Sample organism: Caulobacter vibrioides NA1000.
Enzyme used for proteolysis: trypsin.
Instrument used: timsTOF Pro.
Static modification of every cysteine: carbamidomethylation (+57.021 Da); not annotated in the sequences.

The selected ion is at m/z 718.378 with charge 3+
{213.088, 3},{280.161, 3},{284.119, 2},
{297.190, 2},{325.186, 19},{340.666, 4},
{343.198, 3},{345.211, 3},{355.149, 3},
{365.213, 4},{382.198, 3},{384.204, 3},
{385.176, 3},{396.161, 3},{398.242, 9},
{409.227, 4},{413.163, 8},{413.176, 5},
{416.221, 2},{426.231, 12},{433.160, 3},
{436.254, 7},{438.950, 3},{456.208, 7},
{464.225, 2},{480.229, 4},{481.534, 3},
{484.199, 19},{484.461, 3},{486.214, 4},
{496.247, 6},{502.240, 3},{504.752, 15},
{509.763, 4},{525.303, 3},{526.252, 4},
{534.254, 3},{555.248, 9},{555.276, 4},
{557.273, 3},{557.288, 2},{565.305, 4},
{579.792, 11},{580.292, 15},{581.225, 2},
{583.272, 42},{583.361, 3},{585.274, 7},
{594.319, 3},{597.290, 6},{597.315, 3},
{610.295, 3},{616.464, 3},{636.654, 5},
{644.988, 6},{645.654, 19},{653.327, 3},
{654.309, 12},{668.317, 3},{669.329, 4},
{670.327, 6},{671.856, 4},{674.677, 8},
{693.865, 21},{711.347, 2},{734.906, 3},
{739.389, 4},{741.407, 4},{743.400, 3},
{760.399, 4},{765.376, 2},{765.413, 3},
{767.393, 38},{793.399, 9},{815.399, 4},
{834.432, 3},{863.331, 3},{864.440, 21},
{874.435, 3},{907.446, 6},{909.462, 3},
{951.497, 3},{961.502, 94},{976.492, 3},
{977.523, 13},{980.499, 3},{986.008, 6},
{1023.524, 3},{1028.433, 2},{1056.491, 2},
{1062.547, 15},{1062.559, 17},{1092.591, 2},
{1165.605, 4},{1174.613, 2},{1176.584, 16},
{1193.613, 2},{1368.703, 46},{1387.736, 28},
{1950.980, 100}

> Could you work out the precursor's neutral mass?
2152.112 Da, found by subtracting 1.00728 from the m/z and multiplying the difference by 3.

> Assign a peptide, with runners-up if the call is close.
IAPDAEAVPLNTPADLEAFAK
Match confidence: almost certain

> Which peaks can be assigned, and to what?
- y19-H2O+, 1950.980
- y9+, 961.502
- y13-H2O+, 1368.703
- int(PDAEAV), 583.272
- b8+, 767.393
- y13++, 693.865
- b9+, 864.440
- int(PLN), 325.186
- int(PDAEA), 484.199
- y11+, 1176.584
- y10+, 1062.547
- y11-NH3++, 580.292
- b10+, 977.523
- int(PLNT), 426.231
- y11-H2O++, 579.792
- y7+, 793.399
- int(PDAE), 413.163
- y4+, 436.254
- b6+, 597.290
- y3+, 365.213
- int(PADLE), 526.252
- y5+, 565.305
- int(PLNTPA), 594.319
- y16-H2O++, 834.432
- b7+, 668.317
- int(PD), 213.088
- y14++, 743.400
- y19-NH3++, 976.492
- b12-H2O+, 1174.613

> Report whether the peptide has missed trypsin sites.
No missed cleavages.

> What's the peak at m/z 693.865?
The annotation at m/z 693.865 is y13++, which stands for the last 13 residues (PLNTPADLEAFAK), charge 2+.

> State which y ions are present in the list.
y3, y4, y5, y7, y9, y10, y11, y13 and y14.

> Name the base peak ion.
Peak at m/z 1950.980, assigned y19-H2O+: the last 19 residues (PDAEAVPLNTPADLEAFAK), charge 1+ after loss of water.